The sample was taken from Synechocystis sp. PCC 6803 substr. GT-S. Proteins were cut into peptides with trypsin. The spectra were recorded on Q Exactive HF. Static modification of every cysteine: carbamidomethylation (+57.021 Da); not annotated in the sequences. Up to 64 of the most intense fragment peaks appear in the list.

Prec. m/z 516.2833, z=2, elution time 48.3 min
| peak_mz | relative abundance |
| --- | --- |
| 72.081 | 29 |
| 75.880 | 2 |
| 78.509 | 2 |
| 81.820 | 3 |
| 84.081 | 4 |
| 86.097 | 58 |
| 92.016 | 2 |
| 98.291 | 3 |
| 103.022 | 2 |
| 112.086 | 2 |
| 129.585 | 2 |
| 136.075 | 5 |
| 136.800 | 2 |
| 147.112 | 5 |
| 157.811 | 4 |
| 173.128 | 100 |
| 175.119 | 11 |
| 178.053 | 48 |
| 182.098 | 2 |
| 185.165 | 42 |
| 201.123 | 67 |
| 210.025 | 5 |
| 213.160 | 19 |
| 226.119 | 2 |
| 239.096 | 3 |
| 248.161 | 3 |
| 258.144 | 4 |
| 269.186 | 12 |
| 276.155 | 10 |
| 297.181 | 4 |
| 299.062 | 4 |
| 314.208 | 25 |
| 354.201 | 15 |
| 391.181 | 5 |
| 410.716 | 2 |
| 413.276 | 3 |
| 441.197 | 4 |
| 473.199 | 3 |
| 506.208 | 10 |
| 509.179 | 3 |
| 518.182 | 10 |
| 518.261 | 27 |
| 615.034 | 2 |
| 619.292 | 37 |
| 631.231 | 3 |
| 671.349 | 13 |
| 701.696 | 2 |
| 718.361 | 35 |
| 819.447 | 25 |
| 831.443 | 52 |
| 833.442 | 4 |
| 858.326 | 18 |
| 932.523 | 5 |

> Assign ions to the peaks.
147.112 (y1); 276.155 (y2); 391.181 (y3); 506.208 (y4); 619.292 (y5); 718.361 (y6); 831.443 (y7); 201.123 (b2); 314.208 (b3); 413.276 (b4); 258.144 (y2-H2O); 173.128 (a2); 185.165 (internal-LV-CO); 213.160 (internal-LV); 72.081 (imm. V); 84.081 (imm. K-NH3); 86.097 (imm. L/I)

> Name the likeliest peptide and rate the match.
- SLLVLDDEK | 99%

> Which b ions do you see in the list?
b2, b3 and b4.

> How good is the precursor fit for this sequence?
The calculated m/z comes out at 516.2846, for an error of -2.5 ppm.

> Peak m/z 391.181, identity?
m/z 391.181 is y3: the last 3 residues (DEK), charge 1+.

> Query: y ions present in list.
y1, y2, y3, y4, y5, y6 and y7.